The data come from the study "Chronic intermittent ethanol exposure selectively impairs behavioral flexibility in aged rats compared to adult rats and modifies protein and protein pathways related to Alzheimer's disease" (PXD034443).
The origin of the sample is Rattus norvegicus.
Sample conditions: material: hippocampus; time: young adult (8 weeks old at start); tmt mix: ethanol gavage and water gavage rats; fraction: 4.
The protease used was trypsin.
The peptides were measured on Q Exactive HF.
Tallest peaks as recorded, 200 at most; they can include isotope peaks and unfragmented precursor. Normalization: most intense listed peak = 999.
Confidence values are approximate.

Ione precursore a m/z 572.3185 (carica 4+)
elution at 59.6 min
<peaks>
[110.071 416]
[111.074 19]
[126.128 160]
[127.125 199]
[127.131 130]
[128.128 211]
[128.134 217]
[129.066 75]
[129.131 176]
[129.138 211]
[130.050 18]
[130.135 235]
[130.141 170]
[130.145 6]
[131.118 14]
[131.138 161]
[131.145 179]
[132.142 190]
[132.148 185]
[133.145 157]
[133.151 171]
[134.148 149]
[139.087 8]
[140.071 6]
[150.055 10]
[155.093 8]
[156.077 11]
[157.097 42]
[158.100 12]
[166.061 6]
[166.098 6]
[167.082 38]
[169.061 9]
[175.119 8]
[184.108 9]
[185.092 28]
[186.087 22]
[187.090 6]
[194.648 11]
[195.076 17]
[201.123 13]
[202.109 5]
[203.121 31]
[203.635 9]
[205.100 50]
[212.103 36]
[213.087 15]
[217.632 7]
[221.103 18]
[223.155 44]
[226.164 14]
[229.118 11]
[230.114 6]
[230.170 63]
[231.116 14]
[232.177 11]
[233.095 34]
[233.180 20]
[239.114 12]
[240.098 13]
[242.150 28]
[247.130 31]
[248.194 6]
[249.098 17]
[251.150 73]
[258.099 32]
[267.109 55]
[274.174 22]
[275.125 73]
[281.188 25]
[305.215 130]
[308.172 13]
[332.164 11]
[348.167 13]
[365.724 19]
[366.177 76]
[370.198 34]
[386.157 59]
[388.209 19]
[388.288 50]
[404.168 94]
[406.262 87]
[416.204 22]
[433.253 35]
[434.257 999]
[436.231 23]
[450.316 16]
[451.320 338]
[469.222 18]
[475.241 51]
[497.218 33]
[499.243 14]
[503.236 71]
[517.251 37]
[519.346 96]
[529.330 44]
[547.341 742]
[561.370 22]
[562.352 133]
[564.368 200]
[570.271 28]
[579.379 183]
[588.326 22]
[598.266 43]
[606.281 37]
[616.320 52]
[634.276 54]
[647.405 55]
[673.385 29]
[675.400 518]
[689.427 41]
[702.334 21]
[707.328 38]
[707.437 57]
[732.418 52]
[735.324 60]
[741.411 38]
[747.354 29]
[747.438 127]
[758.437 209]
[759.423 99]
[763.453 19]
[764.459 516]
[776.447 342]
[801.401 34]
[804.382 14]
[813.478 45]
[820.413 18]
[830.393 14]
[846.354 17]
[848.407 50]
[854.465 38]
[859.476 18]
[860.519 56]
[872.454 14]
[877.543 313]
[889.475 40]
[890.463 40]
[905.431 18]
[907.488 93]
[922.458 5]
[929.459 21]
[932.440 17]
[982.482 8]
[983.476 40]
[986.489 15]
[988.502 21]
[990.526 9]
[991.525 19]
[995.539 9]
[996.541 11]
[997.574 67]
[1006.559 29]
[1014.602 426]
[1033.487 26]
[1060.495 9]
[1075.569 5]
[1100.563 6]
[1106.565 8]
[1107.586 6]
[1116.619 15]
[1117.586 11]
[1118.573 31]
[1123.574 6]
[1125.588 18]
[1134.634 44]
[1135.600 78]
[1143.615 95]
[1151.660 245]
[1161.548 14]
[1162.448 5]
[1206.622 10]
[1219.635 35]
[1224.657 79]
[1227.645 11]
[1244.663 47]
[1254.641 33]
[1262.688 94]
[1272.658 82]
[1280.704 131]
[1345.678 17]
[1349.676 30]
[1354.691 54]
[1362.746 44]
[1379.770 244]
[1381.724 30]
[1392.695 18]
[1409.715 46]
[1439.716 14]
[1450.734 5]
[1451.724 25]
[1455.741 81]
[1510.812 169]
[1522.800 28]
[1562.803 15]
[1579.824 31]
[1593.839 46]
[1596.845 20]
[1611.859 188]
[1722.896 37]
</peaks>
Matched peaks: 451.320 y(1) +K(tmtpro), 226.164 y(1)++, 579.379 y(2) +Q, 707.437 y(3) +Q, 764.459 y(4) +G, 877.543 y(5) +L, 1014.602 y(6) +H, 1151.660 y(7) +H, 1280.704 y(8) +E, 1379.770 y(9) +V, 1510.812 y(10) +M, 1611.859 y(11) +T, 434.257 b(1) +(tmtpro)-E, 547.341 b(2) +L, 675.400 b(3) +Q, 776.447 b(4) +T, 907.488 b(5) +M, 1006.559 b(6) +V, 1135.600 b(7) +E, 1272.658 b(8) +H, 1409.715 b(9) +H, 1522.800 b(10) +L, 1579.824 b(11) +G, 561.370 y(2)-H2O, 562.352 y(2)-NH3, 689.427 y(3)-H2O, 747.438 y(4)-NH3, 860.519 y(5)-NH3, 997.574 y(6)-NH3, 1134.634 y(7)-NH3, 1262.688 y(8)-H2O, 1362.746 y(9)-NH3, 1593.839 y(11)-H2O, 1722.896 y(12)-NH3, 529.330 b(2)-H2O, 758.437 b(4)-H2O, 759.423 b(4)-NH3, 889.475 b(5)-H2O, 890.463 b(5)-NH3, 1117.586 b(7)-H2O, 1118.573 b(7)-NH3, 1254.641 b(8)-H2O, 1392.695 b(9)-NH3, 1562.803 b(11)-NH3, 406.262 a(1), 519.346 a(2), 647.405 a(3), 1244.663 a(8), 1381.724 a(9), 186.087 int GQ, 201.123 int VE-CO, 203.121 int MV-CO, 205.100 int TM-CO, 212.103 int QT-H2O, 223.155 int HL-CO, 229.118 int VE, 230.114 int QT, 231.116 int MV, 233.095 int TM, 239.114 int EH-CO, 242.150 int LQ, 247.130 int HH-CO, 249.098 int EH-H2O, 251.150 int HL, 267.109 int EH, 275.125 int HH, 308.172 int HLG, 332.164 int TMV, 348.167 int VEH-H2O, 366.177 int VEH, 386.157 int EHH-H2O, 388.209 int HHL, 404.168 int EHH, 436.231 int HLGQ, 497.218 int MVEH, 503.236 int VEHH, 517.251 int EHHL, 110.071 H immonium, 305.215 cleaved tag, 126.128 tag reporter, 127.125 tag reporter, 127.131 tag reporter, 128.128 tag reporter, 128.134 tag reporter, 129.131 tag reporter, 129.138 tag reporter, 130.135 tag reporter, 130.141 tag reporter, 130.145 tag reporter, 131.138 tag reporter, 131.145 tag reporter, 132.142 tag reporter, 132.148 tag reporter, 133.145 tag reporter, 133.151 tag reporter, 134.148 tag reporter, 111.074 H immonium isotope, 187.090 int GQ isotope
Sequence: (tmtpro)-ELQTMVEHHLGQQK(tmtpro)
Confidence: 0.99
Chemical formula: C87[13C]14H166N24[15N]4O29S; Monoisotopic mass: 2285.2447 Da; Intensity explained: 82%; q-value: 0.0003; Protein match: Protein phosphatase 1 regulatory subunit 1A (Ppp1r1a, P19103); Protein positions: 83-96; Organism: Rattus norvegicus; Neutral mass: 2285.245 Da